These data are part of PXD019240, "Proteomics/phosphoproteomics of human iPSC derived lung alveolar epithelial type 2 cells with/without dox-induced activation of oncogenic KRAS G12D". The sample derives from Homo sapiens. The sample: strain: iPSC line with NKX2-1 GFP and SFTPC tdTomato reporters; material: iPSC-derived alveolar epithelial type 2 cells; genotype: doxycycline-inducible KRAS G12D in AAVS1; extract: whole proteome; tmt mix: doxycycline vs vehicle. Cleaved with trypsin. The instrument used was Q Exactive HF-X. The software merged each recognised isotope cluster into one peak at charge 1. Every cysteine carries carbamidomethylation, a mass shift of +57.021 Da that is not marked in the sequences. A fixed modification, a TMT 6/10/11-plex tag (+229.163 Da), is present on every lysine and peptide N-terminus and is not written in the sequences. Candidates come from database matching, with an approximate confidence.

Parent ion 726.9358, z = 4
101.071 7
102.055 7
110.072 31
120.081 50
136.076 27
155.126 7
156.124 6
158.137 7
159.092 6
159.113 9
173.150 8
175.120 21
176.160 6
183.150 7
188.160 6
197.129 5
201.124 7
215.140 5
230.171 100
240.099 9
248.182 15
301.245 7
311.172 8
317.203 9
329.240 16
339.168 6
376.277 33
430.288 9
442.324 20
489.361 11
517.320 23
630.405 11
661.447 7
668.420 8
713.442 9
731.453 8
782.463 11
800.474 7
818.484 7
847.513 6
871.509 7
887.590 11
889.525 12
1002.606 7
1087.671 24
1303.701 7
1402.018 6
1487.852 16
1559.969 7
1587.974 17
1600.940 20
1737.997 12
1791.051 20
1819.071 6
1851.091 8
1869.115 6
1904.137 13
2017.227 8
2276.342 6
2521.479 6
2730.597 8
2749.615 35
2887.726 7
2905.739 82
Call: SISITSALLTEKDAELEKLR
Match probability: 99%
Close rivals: none
Modifications: only the fixed ones
Formula: C120[13C]12H229N28[15N]3O40
Calculated monoisotopic mass: 2903.7152 Da
Precursor mass error: -0.4 ppm
Protein match: CAP-Gly domain-containing linker protein 1 (CLIP1, P30622)
Residues: 1234-1253
Protein's organism: Homo sapiens
Order not fixed by the main ion series: L9-E11, K12-D13, A14-E15, L16-L19
Fragment assignments:
| m/z | ion |
|---|---|
| 102.055 | E immonium |
| 175.120 | y1 |
| 230.171 | tag ion |
| 317.203 | b1 |
| 430.288 | b2 |
| 517.320 | b3 |
| 630.405 | b4 |
| 713.442 | b5-H2O |
| 731.453 | b5 |
| 800.474 | b6-H2O |
| 818.484 | b6 |
| 871.509 | b7-H2O |
| 887.590 | y5 |
| 889.525 | b7 |
| 1002.606 | b8 |
| 1087.671 | y7 |
| 1559.969 | y9 |
| 2730.597 | b19 |